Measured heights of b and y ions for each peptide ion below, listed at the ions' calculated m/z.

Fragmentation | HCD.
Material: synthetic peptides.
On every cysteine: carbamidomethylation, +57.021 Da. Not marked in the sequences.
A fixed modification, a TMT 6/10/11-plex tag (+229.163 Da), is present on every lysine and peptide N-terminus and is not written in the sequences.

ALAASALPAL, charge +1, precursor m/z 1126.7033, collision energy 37
203.139 1 y2
300.192 9 y3
301.207 39 b1
414.291 48 b2
485.328 57 b3
556.366 53 b4
643.398 100 b5
714.435 63 b6
827.519 15 b7

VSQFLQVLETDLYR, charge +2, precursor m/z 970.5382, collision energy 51
175.119 97 y1
329.239 74 b1
338.182 18 y2
416.271 60 b2
451.266 51 y3
544.329 100 b3
566.293 4 y4
667.341 8 y5
691.398 76 b4
804.482 27 b5
932.540 18 b6
1008.536 1 y8

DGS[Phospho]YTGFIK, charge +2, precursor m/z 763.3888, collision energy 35
345.197 55 b1
376.276 100 y1
402.219 20 b2
489.360 30 y2
636.428 11 y3
693.450 39 y4
794.497 22 y5
957.561 16 y6
1037.418 3 b7
1150.502 2 b8

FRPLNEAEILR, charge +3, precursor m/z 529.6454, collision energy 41
175.119 94 y1
267.173 7 b2 2+
288.203 10 y2
377.239 18 b1
401.287 27 y3
429.263 8 b5 2+
493.785 37 b6 2+
529.303 48 b7 2+
530.330 38 y4
533.340 3 b2
593.825 100 b8 2+
601.367 30 y5
605.849 5 y10 2+
650.367 12 b9 2+
706.909 8 b10 2+
730.409 17 y6
844.452 26 y7
857.519 2 b5
957.536 6 y8
986.562 2 b6
1054.589 31 y9
1057.599 3 b7
1186.642 19 b8

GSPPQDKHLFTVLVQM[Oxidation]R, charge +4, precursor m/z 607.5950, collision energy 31
175.119 6 y1
275.144 1 y4 2+
322.154 2 y2
331.686 1 y5 2+
374.224 8 b2
381.221 2 y6 2+
435.915 100 b8 3+
450.213 8 y3
471.276 1 b3
473.610 75 b9 3+
522.633 49 b10 3+
539.655 4 y11 3+
549.281 18 y4
556.315 28 b11 3+
584.840 50 b7 2+
589.338 21 b12 3+
627.033 16 b13 3+
630.350 3 y10 2+
653.369 38 b8 2+
660.056 5 b14 3+
662.365 24 y5
685.385 2 y15 3+
696.388 2 b5
702.742 2 b15 3+
709.911 7 b9 2+
751.754 2 b16 3+
761.434 15 y6
783.446 4 b10 2+
808.979 2 y11 2+
811.415 16 b6
833.969 4 b11 2+
862.482 29 y7
866.492 2 y12 2+
883.504 3 b12 2+
989.580 1 b14 2+
1009.550 34 y8
1122.634 6 y9